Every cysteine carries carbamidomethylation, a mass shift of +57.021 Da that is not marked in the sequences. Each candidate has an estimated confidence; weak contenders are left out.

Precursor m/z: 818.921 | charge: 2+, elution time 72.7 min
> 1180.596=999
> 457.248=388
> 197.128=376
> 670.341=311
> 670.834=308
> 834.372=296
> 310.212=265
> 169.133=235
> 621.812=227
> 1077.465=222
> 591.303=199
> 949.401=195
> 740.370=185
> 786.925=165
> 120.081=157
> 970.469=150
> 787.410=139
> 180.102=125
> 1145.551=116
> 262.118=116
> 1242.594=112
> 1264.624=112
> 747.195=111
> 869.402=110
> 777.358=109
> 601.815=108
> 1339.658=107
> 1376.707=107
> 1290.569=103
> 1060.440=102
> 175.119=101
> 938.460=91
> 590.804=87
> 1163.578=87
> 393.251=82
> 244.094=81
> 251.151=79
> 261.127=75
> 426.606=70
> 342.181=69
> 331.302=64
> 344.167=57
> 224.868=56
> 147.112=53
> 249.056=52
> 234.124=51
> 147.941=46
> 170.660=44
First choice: PVLM[Oxidation]PLTEGPGAEGPR
P(correct): 90%
Alternatives: none
Chemical formula: C71H117N19O23S | Calculated mass: 1635.8290 Da | Share of listed intensity explained: 42% | Backbone bonds with an ion: 6 of 15 | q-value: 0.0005 | Protein's organism: Mus musculus | Residues whose order the peaks leave open: P1-V2, P5-L6, T7-E8, G9-P15
Interpreted peaks:
169.133 a2
175.119 y1
197.128 b2
310.212 b3
393.251 b4-CH4SO
457.248 b4
590.804 y12++
740.370 y8
786.925 p-CH4SO++
970.469 y10
1163.578 y12-NH3
1180.596 y12

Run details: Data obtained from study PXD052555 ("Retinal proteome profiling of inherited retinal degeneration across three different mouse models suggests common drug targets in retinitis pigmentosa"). The biological source of the sample is Mus musculus. Experimental condition: material: retina; genotype: wild type; health: healthy; time: postnatal day 38; setting: dark rearing to postnatal day 28, then cyclic light rearing for 9 days; sex: female. Protease: trypsin. Fragmentation was carried out by HCD, with Q Exactive as the instrument.